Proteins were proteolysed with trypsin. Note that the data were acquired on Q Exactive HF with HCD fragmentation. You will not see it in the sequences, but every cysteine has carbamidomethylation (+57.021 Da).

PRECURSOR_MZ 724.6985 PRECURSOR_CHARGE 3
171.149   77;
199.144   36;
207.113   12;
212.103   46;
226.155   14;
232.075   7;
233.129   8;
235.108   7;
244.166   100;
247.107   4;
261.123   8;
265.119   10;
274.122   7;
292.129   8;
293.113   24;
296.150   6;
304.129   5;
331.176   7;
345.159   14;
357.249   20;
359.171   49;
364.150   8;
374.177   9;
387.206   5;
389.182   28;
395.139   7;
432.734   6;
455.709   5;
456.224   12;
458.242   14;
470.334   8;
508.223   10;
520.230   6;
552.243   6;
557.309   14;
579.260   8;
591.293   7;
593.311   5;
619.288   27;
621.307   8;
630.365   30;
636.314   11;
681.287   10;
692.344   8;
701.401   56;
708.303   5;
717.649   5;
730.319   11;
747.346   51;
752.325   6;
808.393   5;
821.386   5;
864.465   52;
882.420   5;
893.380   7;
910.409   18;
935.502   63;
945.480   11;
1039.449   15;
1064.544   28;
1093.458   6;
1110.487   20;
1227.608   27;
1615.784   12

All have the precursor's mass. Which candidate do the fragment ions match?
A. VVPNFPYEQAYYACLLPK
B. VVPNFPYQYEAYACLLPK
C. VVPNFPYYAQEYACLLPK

Candidate B. Matched b and y ions: 11 for A, 15 for B and 11 for C.

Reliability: high
Matched peaks: 244.166 [y2]; 171.149 [a2]; 935.502 [y8]; 701.401 [y6]; 864.465 [y7]; 747.346 [internal PNFPYQ]; 359.171 [internal PNF]; 212.103 [internal PN]; 199.144 [b2]; 630.365 [y5]; 1064.544 [y9]; 389.182 [internal PYQ]; 1227.608 [y10]; 619.288 [internal PNFPY]; 293.113 [internal YE]; 357.249 [y3]; 557.309 [b5]; 345.159 [internal ACL]; 458.242 [internal VPNF]; 226.155 [y2-H2O]; 1615.784 [y13]; 456.224 [internal PNFP]; 207.113 [internal AY-CO]; 945.480 [b8]; 681.287 [internal PYQYE]; 265.119 [internal YE-CO]; 508.223 [internal YACL]; 364.150 [internal YEA]; 292.129 [internal YQ]; 261.123 [internal PY]; 470.334 [y4]; 233.129 [internal PY-CO]; 232.075 [internal AC]; 395.139 [internal YAC]; 274.122 [internal CL]; 235.108 [internal AY]; 752.325 [internal PYQYEA]; 552.243 [internal PYQY]; 432.734 [y7++]; 808.393 [y13++]; 387.206 [internal CLL]